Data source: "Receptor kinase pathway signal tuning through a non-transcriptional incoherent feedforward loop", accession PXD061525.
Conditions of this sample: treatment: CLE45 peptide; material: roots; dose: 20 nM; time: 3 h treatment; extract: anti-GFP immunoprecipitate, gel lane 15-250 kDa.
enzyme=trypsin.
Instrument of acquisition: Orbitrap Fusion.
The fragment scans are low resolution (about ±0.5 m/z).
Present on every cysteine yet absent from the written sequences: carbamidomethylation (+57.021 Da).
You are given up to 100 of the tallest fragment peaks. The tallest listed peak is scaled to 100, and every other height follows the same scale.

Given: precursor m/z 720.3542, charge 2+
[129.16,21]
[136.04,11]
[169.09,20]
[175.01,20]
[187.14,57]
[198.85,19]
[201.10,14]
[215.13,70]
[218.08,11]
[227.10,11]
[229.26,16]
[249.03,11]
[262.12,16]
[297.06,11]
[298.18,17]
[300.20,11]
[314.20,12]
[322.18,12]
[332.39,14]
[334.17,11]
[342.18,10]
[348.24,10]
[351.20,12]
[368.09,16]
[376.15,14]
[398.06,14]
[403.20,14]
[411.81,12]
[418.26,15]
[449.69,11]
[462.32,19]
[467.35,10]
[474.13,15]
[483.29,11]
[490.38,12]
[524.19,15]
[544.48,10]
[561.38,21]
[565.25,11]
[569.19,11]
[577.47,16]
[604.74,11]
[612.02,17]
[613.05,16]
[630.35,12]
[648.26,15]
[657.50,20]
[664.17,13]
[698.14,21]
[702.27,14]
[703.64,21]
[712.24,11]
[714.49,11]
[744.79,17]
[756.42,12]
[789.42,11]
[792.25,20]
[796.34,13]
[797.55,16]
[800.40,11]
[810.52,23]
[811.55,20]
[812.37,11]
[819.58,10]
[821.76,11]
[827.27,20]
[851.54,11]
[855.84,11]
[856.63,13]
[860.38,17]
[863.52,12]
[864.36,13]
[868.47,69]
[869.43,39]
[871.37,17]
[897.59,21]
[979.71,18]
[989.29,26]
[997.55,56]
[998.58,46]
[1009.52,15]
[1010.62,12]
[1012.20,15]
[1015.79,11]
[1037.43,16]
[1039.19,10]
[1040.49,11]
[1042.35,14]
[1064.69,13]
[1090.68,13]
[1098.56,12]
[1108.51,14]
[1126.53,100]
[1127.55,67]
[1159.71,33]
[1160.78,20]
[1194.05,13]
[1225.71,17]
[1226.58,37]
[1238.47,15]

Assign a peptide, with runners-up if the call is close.
TLVEEGFSDSISR 99%

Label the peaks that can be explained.
y1+ 175.01 | a2+ 187.14 | b2+ 215.13 | y2+ 262.12 | b3+ 314.20 | y4+ 462.32 | y5+ 577.47 | y6+ 664.17 | b8+ 863.52 | y8+ 868.47 | y8+ isotope 869.43 | y9+ 997.55 | y10+ 1126.53 | y10+ isotope 1127.55 | y11+ 1225.71

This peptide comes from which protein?
Chloroplastic group IIB intron splicing facilitator CRS2-A, chloroplastic (CRS2A, Q9FKN4), residues 222 to 234 (shared; other genes: 4).

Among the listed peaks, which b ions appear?
b2, b3 and b8.

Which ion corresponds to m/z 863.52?
m/z: 863.52 | Ion: b8+ | Description: the first 8 residues (TLVEEGFS), charge 1+